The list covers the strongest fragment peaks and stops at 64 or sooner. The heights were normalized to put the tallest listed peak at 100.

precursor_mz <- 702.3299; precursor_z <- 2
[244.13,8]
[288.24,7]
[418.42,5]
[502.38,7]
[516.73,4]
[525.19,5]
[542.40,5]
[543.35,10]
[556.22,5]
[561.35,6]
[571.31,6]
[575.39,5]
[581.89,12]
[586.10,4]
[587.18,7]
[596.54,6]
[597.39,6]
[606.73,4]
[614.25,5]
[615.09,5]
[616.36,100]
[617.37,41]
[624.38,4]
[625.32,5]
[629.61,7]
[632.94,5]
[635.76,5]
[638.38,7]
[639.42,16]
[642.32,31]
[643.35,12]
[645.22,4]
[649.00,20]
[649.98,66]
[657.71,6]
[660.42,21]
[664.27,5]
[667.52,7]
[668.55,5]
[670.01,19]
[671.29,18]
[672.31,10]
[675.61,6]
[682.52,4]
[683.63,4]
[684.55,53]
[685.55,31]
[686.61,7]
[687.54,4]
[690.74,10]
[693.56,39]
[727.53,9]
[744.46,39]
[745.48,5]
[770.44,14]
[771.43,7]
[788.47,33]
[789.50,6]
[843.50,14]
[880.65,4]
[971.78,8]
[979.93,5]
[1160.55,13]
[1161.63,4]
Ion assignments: y2 (244.13); y3 (418.42); y4-NH3 (502.38); b5-H2O (543.35); b5 (561.35); y5 (616.36); y5 M+1 (617.37); b6-H2O (642.32); b6 (660.42); prec-H2O^2 (693.56); y6 (744.46); y6 M+1 (745.48); b7-H2O (770.44); b7 (788.47); b7 M+1 (789.50); y7 (843.50); b10 (1160.55); b10 M+1 (1161.63)
Match: ESSEQVQPTC[+71.0371]PK
Chance of being right: 90%
Calculated mass: 1402.6398 Da
Precursor mass error: +3.8 ppm
Intensity explained: 46%
Bonds covered: 5 of 11
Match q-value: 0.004
Protein's organism: Mus musculus
Measured neutral mass: 1402.645 Da
Residues whose order the peaks leave open: E1-Q5, P8-T9, P11-K12

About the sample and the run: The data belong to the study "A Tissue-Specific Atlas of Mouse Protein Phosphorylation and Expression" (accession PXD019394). This one is from Mus musculus. Recorded for this sample: run type: fraction series; material: brain; extract: whole proteome, in-gel tryptic digest; fraction: 8. The digestion used trypsin. Fragment spectra were generated by CID and measured on LTQ Orbitrap. Fragments were measured at unit resolution, so match them within 0.5 m/z.